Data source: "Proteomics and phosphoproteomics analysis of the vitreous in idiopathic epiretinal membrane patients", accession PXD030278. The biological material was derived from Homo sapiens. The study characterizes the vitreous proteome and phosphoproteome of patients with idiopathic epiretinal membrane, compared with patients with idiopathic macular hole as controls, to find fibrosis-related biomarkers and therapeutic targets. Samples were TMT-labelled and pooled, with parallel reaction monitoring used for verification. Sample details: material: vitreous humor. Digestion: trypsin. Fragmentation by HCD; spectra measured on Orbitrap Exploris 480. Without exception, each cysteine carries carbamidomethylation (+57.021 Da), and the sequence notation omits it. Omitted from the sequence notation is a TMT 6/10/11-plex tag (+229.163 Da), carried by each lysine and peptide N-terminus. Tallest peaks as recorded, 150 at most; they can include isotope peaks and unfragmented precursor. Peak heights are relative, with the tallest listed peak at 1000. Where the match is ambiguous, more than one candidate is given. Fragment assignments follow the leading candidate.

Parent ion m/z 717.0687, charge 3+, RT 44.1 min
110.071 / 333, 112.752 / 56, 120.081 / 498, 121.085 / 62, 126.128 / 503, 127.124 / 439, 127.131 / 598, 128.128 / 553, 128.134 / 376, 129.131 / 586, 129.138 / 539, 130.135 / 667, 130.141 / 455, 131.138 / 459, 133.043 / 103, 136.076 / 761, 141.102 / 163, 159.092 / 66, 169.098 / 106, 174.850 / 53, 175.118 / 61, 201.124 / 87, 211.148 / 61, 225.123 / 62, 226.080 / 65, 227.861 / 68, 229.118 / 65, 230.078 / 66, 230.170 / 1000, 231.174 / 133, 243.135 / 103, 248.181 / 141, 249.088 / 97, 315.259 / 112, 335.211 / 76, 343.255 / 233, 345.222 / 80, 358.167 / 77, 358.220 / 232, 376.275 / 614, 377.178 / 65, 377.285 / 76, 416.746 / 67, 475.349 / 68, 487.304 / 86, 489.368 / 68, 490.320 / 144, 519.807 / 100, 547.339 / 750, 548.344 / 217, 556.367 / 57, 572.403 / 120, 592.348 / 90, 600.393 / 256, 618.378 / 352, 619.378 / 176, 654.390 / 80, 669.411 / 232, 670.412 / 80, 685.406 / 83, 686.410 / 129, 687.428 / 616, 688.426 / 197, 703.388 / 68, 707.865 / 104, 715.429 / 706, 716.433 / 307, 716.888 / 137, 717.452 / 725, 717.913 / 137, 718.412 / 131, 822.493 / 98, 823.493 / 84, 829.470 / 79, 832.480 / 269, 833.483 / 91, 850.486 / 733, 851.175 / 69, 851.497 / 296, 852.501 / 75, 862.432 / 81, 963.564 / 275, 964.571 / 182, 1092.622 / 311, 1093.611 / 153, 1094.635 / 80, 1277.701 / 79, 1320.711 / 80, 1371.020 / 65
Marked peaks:
cleaved tag 230.170
Imm-Y 136.076
y3 547.339
b6 850.486
y5 715.429
reporter ion 130.135
b5 687.428
y1 376.275
reporter ion 127.131
reporter ion 129.131
reporter ion 128.128
reporter ion 129.138
reporter ion 126.128
reporter ion 131.138
reporter ion 130.141
reporter ion 127.124
reporter ion 128.134
y4 618.378
b8 1092.622
y5 isotope 716.433
b6 isotope 851.497
b7 963.564
b6-H2O 832.480
b4 600.393
b1 343.255
b5-H2O 669.411
y5++ 358.220
y3 isotope 548.344
b5 isotope 688.426
b7 isotope 964.571
y4 isotope 619.378
PA-CO internal 141.102
y2 490.320
cleaved tag isotope 231.174
a1 315.259
PA internal 169.098
LE internal 243.135
a6 822.493
b6-H2O isotope 833.483
LS internal 201.124
b3 487.304
a6 isotope 823.493
b5-H2O isotope 670.412
b10 1320.711
y6 829.470
b6 2nd isotope 852.501
DN internal 230.078
LD internal 229.118
LE-H2O internal 225.123
Putative peptide: ISGLSYLELDNPAGNK (high, 99%)
Mods: only the fixed ones
Chemical formula: C90[13C]8H159N21[15N]2O30
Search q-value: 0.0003
Protein's organism: Homo sapiens
Stretches of unproven order: S2-G3, L9-D10